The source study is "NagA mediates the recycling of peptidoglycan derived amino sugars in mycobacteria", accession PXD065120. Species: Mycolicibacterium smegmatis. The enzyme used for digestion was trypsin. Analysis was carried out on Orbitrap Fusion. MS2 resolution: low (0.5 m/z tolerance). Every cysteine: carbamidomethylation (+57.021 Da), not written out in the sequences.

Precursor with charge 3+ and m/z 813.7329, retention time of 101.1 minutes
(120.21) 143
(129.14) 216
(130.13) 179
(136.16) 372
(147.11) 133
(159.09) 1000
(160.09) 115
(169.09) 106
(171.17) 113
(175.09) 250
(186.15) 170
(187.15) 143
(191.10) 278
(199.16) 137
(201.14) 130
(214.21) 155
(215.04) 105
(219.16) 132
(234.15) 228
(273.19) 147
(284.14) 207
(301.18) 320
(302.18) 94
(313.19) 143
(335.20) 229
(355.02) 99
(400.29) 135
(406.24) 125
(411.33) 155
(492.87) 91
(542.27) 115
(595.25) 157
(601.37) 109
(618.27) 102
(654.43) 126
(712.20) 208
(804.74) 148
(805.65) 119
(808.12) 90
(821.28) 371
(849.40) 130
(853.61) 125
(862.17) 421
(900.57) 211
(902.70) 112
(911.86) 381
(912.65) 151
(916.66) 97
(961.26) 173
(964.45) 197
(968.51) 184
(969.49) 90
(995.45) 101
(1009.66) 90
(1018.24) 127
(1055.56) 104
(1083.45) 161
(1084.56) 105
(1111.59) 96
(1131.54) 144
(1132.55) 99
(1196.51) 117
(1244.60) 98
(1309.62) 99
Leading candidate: AFWNVVNWDDVQNRFAAATSK (99%)
Mods: none; Precursor mass error: +0.1 ppm; Share of listed intensity explained: 41%; Cleavages seen: 12 of 20; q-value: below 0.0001; Species: Mycolicibacterium smegmatis; Observed mass: 2438.177 Da
Peak assignments: 120.21 is imm F, 129.14 is y1-H2O, 147.11 is y1, 159.09 is imm W, 191.10 is a2, 201.14 is b2-H2O, 219.16 is b2, 234.15 is y2, 335.20 is y3, 406.24 is y4, 601.37 is b5-NH3, 618.27 is b5, 654.43 is y12^2+, 712.20 is y13^2+, 804.74 is y14^2+, 808.12 is precursor-H2O^3+, 862.17 is y15^2+, 911.86 is y16^2+, 961.26 is y17^2+, 1018.24 is y18^2+